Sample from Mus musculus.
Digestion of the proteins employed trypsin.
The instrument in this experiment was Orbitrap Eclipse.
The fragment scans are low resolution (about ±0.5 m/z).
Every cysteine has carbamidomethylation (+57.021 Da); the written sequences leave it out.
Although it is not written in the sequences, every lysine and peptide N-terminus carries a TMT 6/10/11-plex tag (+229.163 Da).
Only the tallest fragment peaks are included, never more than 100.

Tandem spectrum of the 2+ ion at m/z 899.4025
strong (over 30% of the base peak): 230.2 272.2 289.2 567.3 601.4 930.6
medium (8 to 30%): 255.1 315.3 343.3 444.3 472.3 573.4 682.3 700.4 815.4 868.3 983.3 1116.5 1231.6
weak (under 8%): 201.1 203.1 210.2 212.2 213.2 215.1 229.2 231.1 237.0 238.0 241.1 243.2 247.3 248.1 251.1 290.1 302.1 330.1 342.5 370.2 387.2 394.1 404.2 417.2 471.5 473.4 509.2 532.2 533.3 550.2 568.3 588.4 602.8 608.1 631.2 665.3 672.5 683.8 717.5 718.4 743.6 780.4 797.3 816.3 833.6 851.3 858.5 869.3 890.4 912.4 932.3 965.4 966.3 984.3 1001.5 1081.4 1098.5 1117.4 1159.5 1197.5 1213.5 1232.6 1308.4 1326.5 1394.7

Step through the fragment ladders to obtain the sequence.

Precursor (2+) at m/z 899.4025: neutral mass 1796.790 Da.

y ions read from the C-terminal end; the starting point is water plus a proton (19.018):
y2 289.2: +270.2 = a mass that would fit N + R
y3 404.2: +115.0 = D
y4 567.3: +163.1 = Y
y5 682.3: +115.0 = D
y6 797.3: +115.0 = D
y7 868.3: +71.0 = A
y8 983.3: +115.0 = D
y10 1197.5: +214.2 = a mass that would fit D + V, or L/I + T
y11 1326.5: +129.0 = E
Interval from the last y ion to the full peptide (MH+): 471.3 = a mass that would fit E + L/I, or N + Q, after taking off the terminal +229.16

Reading from the N-terminal end, the b series starts at a proton (1.007):
b1 343.3: +342.3 = L/I with the terminal +229.16
b2 472.3: +129.0 = E
b3 601.4: +129.1 = E
b4 700.4: +99.0 = V
b5 815.4: +115.0 = D
b6 930.6: +115.2 = D
b7 1001.5: +70.9 = A
b8 1116.5: +115.0 = D
b9 1231.6: +115.1 = D
b10 1394.7: +163.1 = Y
Between the last b ion and the whole peptide (MH+ - H2O): 385.1 = a stretch that the mass alone does not identify

What the steps support is LEEVDDADDYD[270.2 Da]; they leave the rest open. Any L could be I.

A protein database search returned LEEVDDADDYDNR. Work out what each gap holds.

NR accounts for the 270.2 gap (calc. 270.144).
The peptide's calculated mass is 1796.790 Da.

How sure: 0.99
Fragment assignments: 272.2 is y2-NH3 | 289.2 is y2 | 315.3 is a1 | 343.3 is b1 | 387.2 is y3-NH3 | 404.2 is y3 | 444.3 is a2 | 472.3 is b2 | 473.4 is b2 13C | 567.3 is y4 | 568.3 is y4 13C | 573.4 is a3 | 601.4 is b3 | 665.3 is y5-NH3 | 672.5 is a4 | 682.3 is y5 | 700.4 is b4 | 797.3 is y6 | 815.4 is b5 | 816.3 is b5 13C | 851.3 is y7-NH3 | 868.3 is y7 | 869.3 is y7 13C | 930.6 is b6 | 966.3 is y8-NH3 | 983.3 is y8 | 984.3 is y8 13C | 1001.5 is b7 | 1116.5 is b8 | 1117.4 is b8 13C | 1197.5 is y10 | 1231.6 is b9 | 1232.6 is b9 13C | 1326.5 is y11 | 1394.7 is b10